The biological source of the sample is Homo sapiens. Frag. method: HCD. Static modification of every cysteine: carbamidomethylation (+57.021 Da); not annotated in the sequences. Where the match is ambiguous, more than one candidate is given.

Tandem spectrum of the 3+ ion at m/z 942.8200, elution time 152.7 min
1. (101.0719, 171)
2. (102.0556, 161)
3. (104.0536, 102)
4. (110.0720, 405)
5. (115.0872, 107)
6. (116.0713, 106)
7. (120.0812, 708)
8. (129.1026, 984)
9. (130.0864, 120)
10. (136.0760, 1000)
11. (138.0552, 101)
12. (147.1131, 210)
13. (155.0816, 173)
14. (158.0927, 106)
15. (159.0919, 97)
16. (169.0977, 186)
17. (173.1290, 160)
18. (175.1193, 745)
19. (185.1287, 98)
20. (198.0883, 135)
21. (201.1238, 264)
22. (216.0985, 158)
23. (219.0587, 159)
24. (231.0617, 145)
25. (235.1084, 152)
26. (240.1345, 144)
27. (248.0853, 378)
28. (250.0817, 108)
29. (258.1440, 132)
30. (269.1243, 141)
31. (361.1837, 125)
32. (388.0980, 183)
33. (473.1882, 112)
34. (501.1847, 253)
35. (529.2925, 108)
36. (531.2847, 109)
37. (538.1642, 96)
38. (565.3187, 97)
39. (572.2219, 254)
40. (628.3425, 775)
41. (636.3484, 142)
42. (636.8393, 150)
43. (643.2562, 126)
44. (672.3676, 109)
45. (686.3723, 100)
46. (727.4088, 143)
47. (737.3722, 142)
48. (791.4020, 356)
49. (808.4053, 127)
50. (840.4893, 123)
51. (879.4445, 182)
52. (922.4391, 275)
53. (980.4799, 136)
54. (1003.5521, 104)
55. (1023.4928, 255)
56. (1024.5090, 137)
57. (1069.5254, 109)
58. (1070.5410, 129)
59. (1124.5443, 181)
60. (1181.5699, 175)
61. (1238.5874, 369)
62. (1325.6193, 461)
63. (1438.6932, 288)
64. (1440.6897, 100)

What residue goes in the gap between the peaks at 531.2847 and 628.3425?
The peaks are 97.0578 apart, matching proline (P) with residue mass 97.0528.

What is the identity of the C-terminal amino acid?
It is arginine (R).

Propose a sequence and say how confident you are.
VDIRKDLYANTVLSGGTTMYPGIADR (0.99)

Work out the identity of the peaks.
104.0536 imm(M), 136.0760 imm(Y), 155.0816 int PG, 158.0927 y1-NH3, 173.1290 int TV-CO, 175.1193 y1, 185.1287 int IA, 198.0883 int NT-H2O, 201.1238 int TV, 216.0985 int NT, 235.1084 int YA, 240.1345 int LSG-H2O, 258.1440 int LSG, 361.1837 y3, 529.2925 b9-NH3++, 531.2847 y5, 628.3425 y6, 636.3484 b11-H2O++, 636.8393 b11-NH3++, 686.3723 b12-NH3++, 727.4088 b6, 791.4020 y7, 840.4893 b7, 922.4391 y8, 1003.5521 b8, 1023.4928 y9, 1124.5443 y10, 1181.5699 y11, 1238.5874 y12, 1325.6193 y13, 1438.6932 y14

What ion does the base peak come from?
At m/z 136.0760: imm(Y), corresponding to the immonium ion of tyrosine.

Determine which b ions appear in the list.
b6, b7 and b8.